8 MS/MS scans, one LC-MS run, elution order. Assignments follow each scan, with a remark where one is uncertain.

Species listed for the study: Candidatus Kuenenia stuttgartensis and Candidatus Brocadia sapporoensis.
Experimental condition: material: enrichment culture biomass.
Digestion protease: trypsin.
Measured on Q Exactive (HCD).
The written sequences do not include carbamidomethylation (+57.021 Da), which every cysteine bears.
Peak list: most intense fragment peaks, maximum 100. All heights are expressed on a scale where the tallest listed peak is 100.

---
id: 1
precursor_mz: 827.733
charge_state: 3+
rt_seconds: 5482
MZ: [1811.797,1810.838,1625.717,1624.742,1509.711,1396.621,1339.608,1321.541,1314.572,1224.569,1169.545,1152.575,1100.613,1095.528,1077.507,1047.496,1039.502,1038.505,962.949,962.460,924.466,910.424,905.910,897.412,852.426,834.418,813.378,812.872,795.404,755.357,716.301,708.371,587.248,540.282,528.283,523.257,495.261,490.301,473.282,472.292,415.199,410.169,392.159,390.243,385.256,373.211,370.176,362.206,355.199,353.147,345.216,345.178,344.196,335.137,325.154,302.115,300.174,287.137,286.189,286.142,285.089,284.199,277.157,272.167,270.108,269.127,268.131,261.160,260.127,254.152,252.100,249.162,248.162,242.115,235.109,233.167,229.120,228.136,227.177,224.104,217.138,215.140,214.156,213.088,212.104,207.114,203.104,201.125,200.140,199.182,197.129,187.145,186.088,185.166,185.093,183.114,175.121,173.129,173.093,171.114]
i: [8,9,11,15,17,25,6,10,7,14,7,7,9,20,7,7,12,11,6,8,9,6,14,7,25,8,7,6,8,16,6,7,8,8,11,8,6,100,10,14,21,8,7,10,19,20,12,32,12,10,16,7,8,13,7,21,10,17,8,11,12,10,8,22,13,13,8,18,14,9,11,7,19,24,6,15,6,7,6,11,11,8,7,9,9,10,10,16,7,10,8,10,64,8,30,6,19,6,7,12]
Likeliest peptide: GQTTGLIWDLGDEGWGSW[+31.9898]KNTK
Chance of being right: 0.90
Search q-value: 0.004
Fragment assignments: GL internal = 171.114, y3-NH3^2 = 173.093, TT-H2O internal = 185.093, b2 = 186.088, LI-CO internal = 199.182, DL-CO internal = 201.125, TT internal = 203.104, LI internal = 227.177, DL internal = 229.120, TTG-H2O internal = 242.115, y2 = 248.162, TTG internal = 260.127, b3-H2O = 269.127, b3-NH3 = 270.108, GLI internal = 284.199, DLG internal = 286.142, b3 = 287.137, IW internal = 300.174, WD internal = 302.115, y3-H2O = 344.196, y3-NH3 = 345.178, y3 = 362.206, b4-H2O = 370.176, TTGL internal = 373.211, IWD internal = 415.199, y4-H2O = 472.292, y4 = 490.301, LIWD internal = 528.283, b6-H2O = 540.282, y5 = 708.371, y13^2 = 755.357, y6 = 795.404, y14^2 = 812.872, y14^2 iso1 = 813.378, y7-H2O = 834.418, y7 = 852.426, y15^2 = 905.910, y16^2 = 962.460, y8 = 1038.505, y8 iso1 = 1039.502, y9 = 1095.528, y10 = 1224.569, y11 = 1339.608, y12 = 1396.621, y13 = 1509.711, y14 = 1624.742

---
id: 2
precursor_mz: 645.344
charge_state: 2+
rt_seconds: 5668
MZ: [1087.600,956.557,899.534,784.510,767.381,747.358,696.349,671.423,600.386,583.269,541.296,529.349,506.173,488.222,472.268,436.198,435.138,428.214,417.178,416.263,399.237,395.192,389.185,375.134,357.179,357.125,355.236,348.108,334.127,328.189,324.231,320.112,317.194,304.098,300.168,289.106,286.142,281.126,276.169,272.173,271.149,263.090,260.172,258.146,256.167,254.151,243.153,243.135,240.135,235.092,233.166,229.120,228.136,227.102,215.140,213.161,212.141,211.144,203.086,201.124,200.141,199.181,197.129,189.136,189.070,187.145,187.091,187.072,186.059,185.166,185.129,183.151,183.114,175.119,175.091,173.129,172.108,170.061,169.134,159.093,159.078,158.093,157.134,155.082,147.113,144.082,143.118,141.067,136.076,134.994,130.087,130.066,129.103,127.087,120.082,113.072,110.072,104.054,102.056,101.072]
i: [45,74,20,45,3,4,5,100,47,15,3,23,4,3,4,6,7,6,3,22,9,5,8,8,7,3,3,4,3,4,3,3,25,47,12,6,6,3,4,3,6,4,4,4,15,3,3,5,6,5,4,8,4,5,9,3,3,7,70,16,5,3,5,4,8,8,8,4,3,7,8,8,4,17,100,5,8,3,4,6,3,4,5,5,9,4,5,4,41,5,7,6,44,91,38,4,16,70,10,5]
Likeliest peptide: AMMGDIAALVGAR[+14.0157]
Chance of being right: 0.75
Fragment assignments: imm. M = 104.054, IA-CO internal = 157.134, y1-NH3 = 172.108, a2 = 175.091, IA internal = 185.129, LV-CO internal = 185.166, MG internal = 189.070, y1 = 189.136, DI-CO internal = 201.124, b2 = 203.086, LV internal = 213.161, VGA internal = 228.136, DI internal = 229.120, MM-CO internal = 235.092, IAA internal = 256.167, y2 = 260.172, MM internal = 263.090, GDI internal = 286.142, y3-NH3 = 300.168, MGD internal = 304.098, y3 = 317.194, MMG internal = 320.112, b3 = 334.127, AALV internal = 355.236, GDIA internal = 357.179, y4-NH3 = 399.237, y4 = 416.263, MMGD internal = 435.138, b5 = 506.173, y5 = 529.349, y6 = 600.386, y7 = 671.423, y8 = 784.510, y9 = 899.534, y10 = 956.557, y11 = 1087.600

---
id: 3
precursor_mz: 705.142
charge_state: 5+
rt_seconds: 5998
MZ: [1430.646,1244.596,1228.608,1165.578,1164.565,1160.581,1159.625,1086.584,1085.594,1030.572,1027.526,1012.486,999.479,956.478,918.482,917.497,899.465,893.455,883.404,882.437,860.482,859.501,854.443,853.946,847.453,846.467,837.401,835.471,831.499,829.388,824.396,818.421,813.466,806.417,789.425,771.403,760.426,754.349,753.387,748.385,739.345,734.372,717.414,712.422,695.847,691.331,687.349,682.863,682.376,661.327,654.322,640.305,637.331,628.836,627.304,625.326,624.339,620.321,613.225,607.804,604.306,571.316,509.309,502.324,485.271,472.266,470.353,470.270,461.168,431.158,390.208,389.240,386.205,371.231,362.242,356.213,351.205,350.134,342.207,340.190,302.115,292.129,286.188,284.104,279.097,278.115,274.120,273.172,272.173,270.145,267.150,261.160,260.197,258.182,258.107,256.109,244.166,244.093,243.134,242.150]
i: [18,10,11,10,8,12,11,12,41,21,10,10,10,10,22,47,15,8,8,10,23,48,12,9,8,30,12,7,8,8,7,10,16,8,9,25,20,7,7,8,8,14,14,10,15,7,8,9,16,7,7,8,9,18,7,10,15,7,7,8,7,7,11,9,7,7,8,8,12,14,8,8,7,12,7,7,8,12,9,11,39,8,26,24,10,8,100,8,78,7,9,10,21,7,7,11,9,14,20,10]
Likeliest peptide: DWEAYDIGLHGTVYQVNKWDTEQFDFSKK as its M+2 isotope
Chance of being right: 0.85
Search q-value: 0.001
Fragment assignments: y2-NH3 = 258.182, a2 = 274.120, b2-H2O = 284.104, b2 = 302.115, AYD internal = 350.134, y3 = 362.242, y6^2 = 386.205, b3 = 431.158, y4 = 509.309, y5 = 624.339, y6-H2O = 753.387, y6 = 771.403, y7-NH3 = 882.437, y7 = 899.465, y19^2 = 1160.581, y10 = 1244.596, y11 = 1430.646

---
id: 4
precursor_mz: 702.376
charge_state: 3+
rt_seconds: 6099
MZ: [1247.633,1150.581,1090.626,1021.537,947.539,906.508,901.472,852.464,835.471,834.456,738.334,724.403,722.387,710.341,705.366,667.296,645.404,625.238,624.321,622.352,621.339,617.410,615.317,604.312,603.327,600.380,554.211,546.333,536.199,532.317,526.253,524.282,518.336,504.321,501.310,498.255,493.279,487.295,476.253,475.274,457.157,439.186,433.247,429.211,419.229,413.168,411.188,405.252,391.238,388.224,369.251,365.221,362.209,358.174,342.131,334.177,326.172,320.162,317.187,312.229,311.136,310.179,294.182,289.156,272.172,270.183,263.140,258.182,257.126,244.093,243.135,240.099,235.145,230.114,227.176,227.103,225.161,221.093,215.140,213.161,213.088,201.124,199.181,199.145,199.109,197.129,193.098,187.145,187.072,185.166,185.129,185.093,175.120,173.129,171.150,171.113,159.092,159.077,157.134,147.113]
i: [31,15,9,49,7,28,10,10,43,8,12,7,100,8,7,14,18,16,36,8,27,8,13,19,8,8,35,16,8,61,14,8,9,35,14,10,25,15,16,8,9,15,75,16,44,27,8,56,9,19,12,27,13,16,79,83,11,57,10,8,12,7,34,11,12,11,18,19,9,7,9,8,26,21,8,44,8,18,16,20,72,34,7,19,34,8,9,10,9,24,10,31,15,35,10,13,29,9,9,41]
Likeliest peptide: LGYVVIPDPEDALTQQAFK as its M+1 isotope
Chance of being right: 0.99
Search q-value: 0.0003
Fragment assignments: y1 = 147.113, b2 = 171.113, y2 = 294.182, VVI internal = 312.229, GYV internal = 320.162, IPD internal = 326.172, b3 = 334.177, DPE internal = 342.131, TQQ internal = 358.174, YVV internal = 362.209, y3 = 365.221, a4 = 405.252, PEDA internal = 413.168, GYVV internal = 419.229, TQQA internal = 429.211, b4 = 433.247, PDPE internal = 439.186, DPED internal = 457.157, y4-NH3 = 476.253, y4 = 493.279, a5 = 504.321, PEDAL internal = 526.253, b5 = 532.317, PDPED internal = 554.211, y5-NH3 = 604.312, y11-H2O^2 = 615.317, y5 = 621.339, y11^2 = 624.321, b6 = 645.404, y6-NH3 = 705.366, y6 = 722.387, y7 = 835.471, y8 = 906.508, y9 = 1021.537, y10 = 1150.581, y11 = 1247.633

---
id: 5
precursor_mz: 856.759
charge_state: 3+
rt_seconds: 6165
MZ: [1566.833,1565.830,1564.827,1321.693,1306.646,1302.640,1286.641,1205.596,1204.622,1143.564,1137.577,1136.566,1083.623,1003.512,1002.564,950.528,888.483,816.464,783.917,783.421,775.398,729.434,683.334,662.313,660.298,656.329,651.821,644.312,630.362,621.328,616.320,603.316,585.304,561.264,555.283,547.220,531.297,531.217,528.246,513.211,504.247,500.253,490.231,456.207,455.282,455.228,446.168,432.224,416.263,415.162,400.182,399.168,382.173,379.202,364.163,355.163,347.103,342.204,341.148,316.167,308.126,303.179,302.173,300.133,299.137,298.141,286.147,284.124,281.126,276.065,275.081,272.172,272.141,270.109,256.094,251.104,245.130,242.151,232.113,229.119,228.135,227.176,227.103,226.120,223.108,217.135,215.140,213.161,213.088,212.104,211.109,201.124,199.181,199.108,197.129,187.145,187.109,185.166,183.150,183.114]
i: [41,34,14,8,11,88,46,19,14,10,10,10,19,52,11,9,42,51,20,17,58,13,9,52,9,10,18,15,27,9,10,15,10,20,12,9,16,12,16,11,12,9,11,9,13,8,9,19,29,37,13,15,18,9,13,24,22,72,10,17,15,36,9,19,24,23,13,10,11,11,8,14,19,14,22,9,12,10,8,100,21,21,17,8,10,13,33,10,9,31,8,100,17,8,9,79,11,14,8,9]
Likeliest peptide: TISYGVPNSTMIPW[+15.9949]DILTEEQR as its M+2 isotope
Chance of being right: 0.95
Fragment assignments: a2 = 187.145, b2-H2O = 197.129, b2 = 215.140, PNS-H2O internal = 281.126, PNS internal = 299.137, b3 = 302.173, y2 = 303.179, SYG internal = 308.126, DIL internal = 342.204, y6-H2O^2 = 379.202, PNST internal = 400.182, PW[+15.9949]D internal = 415.162, y3 = 432.224, b5-H2O = 504.247, IPW[+15.9949]D internal = 528.246, y4 = 561.264, b6-H2O = 603.316, b6 = 621.328, PNSTMI internal = 644.312, y10^2 = 651.821, y5 = 662.313, y6 = 775.398, y7 = 888.483, y8 = 1003.512, y9 = 1205.596, y10 = 1302.640

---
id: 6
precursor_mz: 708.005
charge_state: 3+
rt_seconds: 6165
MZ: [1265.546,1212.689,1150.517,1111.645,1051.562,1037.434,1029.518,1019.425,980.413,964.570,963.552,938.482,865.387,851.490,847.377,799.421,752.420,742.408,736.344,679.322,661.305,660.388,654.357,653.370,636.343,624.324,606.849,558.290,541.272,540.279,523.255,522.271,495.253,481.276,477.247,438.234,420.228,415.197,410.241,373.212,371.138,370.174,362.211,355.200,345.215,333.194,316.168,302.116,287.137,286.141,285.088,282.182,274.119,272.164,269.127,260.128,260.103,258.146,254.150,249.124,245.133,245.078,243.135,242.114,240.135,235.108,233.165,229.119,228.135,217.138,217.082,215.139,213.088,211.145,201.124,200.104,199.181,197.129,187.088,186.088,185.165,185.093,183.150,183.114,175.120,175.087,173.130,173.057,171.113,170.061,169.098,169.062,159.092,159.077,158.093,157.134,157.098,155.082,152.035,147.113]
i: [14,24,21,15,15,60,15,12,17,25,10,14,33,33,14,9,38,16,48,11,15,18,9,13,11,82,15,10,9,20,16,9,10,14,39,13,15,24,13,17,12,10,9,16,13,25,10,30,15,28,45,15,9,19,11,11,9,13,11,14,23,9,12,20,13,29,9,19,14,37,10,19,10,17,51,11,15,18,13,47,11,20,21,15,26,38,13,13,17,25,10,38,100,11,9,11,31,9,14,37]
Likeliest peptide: GQTTGLIWDLGDEGW[+15.9949]GSWK
Chance of being right: 0.90
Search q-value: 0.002
Fragment assignments: y1 = 147.113, a2 = 158.093, imm. W = 159.092, b2-NH3 = 169.062, b2 = 186.088, TGL-H2O internal = 254.150, b3-H2O = 269.127, TGL internal = 272.164, DLG internal = 286.141, b3 = 287.137, y2-NH3 = 316.168, y2 = 333.194, b4-H2O = 370.174, TTGL internal = 373.212, IWD internal = 415.197, y3 = 420.228, y4 = 477.247, b6-H2O = 540.279, b6 = 558.290, b7-H2O = 653.370, y5-H2O = 661.305, y5 = 679.322, y6 = 736.344, y7-H2O = 847.377, y7 = 865.387, y8 = 980.413, y9-H2O = 1019.425, y9 = 1037.434, y10 = 1150.517, y11 = 1265.546

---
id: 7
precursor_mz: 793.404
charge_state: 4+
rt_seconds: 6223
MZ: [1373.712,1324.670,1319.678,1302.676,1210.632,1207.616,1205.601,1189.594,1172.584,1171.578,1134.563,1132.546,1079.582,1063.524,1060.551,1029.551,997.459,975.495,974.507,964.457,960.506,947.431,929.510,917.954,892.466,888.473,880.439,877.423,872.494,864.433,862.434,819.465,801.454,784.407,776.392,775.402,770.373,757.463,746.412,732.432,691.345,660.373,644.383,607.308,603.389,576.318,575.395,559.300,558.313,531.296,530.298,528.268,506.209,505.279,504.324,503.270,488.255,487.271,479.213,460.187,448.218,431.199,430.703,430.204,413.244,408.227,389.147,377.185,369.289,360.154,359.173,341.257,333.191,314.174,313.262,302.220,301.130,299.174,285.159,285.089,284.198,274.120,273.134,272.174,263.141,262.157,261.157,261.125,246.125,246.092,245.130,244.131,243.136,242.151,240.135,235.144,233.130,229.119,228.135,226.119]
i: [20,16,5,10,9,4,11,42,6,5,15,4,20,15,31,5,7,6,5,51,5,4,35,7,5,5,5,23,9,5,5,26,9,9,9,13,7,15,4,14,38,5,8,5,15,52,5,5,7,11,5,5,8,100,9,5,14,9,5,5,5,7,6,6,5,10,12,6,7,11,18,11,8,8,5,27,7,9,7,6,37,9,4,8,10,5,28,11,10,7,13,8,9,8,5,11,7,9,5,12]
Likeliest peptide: KIVYVESPYMNWGVGQLAAVSWDAPFNK as its M+1 isotope
Chance of being right: 0.95
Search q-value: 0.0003
Fragment assignments: VE internal = 229.119, PY-CO internal = 233.130, VY-CO internal = 235.144, QL internal = 242.151, y2-NH3 = 244.131, PF internal = 245.130, MN internal = 246.092, SW-CO internal = 246.125, PY internal = 261.125, y2 = 261.157, VY internal = 263.141, NW-CO internal = 273.134, SW internal = 274.120, VGQ internal = 285.159, GQL internal = 299.174, NW internal = 301.130, a3 = 313.262, b3 = 341.257, PFN internal = 359.173, SWD internal = 389.147, y3 = 408.227, y7-NH3^2 = 430.703, SWDA internal = 460.187, YVES internal = 479.213, y4-H2O = 487.271, y4-NH3 = 488.255, b4 = 504.324, y4 = 505.279, PYMN internal = 506.209, a5 = 575.395, y5 = 576.318, b5 = 603.389, y6 = 691.345, b6 = 732.432, b7-H2O = 801.454, b7 = 819.465, b15^2 = 862.434, y7 = 877.423, b16-NH3^2 = 917.954, y8-NH3 = 947.431, y8 = 964.457, y9 = 1063.524, b9 = 1079.582, y10 = 1134.563, y11 = 1205.601, b10 = 1210.632, b11 = 1324.670

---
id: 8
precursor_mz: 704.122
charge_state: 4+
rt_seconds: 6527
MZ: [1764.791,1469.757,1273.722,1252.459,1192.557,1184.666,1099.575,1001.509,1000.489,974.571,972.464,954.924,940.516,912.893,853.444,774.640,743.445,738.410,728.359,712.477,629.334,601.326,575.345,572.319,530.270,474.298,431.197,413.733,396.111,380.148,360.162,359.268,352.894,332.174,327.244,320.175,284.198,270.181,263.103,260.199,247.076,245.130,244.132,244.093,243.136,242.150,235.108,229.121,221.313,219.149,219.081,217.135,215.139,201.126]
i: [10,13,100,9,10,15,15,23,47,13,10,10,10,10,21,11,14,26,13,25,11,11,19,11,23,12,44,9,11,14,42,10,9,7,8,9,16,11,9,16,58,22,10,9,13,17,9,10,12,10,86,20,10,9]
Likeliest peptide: DMLAVVLGAIDKNEPFVFDYTDVIK as its M+1 isotope
Chance of being right: 0.98
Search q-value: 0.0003
Fragment assignments: ID-CO internal = 201.126, PF-CO internal = 217.135, a2 = 219.081, ID internal = 229.121, FD-CO internal = 235.108, LGA internal = 242.150, NE internal = 244.093, DK internal = 244.132, PF internal = 245.130, b2 = 247.076, y2 = 260.199, FD internal = 263.103, AVV internal = 270.181, LAV internal = 284.198, y3 = 359.268, b3 = 360.162, DYT internal = 380.148, b4 = 431.197, y4 = 474.298, b5 = 530.270, y5 = 575.345, b6 = 629.334, y12-NH3^2 = 728.359, y6 = 738.410, y7 = 853.444, y9 = 1099.575, b14 = 1469.757